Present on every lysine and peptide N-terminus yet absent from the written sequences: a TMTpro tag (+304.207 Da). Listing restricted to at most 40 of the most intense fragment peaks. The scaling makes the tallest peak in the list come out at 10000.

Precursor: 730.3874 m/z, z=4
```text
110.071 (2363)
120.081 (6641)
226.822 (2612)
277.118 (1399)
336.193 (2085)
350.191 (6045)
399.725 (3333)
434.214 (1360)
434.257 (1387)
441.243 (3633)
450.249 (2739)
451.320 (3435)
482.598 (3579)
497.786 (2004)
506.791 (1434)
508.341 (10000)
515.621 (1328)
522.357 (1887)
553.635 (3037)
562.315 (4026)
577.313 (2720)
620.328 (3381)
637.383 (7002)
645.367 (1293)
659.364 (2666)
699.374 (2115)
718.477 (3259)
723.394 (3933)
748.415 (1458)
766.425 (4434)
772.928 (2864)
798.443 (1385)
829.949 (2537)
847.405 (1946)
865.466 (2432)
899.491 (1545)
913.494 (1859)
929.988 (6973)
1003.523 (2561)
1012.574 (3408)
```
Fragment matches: 451.320 (y1+ +K) | 508.341 (y2+ +G) | 637.383 (y3+ +E) | 766.425 (y4+ +E) | 913.494 (y5+ +F) | 434.257 (b1+ +E) | 562.315 (b2+ +Q) | 699.374 (b3+ +H) | 350.191 (b3++) | 798.443 (b4+ +V) | 399.725 (b4++) | 899.491 (b5+ +T) | 450.249 (b5++) | 1012.574 (b6+ +I) | 506.791 (b6++) | 659.364 (b9++ +PAH) | 723.394 (b10++ +Q) | 482.598 (b10+++) | 772.928 (b11++ +V) | 515.621 (b11+++) | 829.949 (b12++ +N) | 553.635 (b12+++) | 865.466 (b13++ +A) | 577.313 (b13+++) | 929.988 (b14++ +E) | 620.328 (b14+++) | 1003.523 (b15++ +F) | 748.415 (y4-H2O+) | 441.243 (b5-H2O++) | 497.786 (b6-H2O++) | 277.118 (EF internal) | 434.214 (PAHQ internal) | 110.071 (Imm-H) | 120.081 (Imm-F)
ID: EQHVTIPAHQVNAEFFEEGK
Reliability: 0.99
Modified residues: only the fixed ones
Cleavages seen: 17 of 19
Neutral mass: 2917.520 Da
Stretches of unproven order: P7-H9

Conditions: Enzyme used for proteolysis: trypsin. Instrument of acquisition: Orbitrap Fusion Lumos.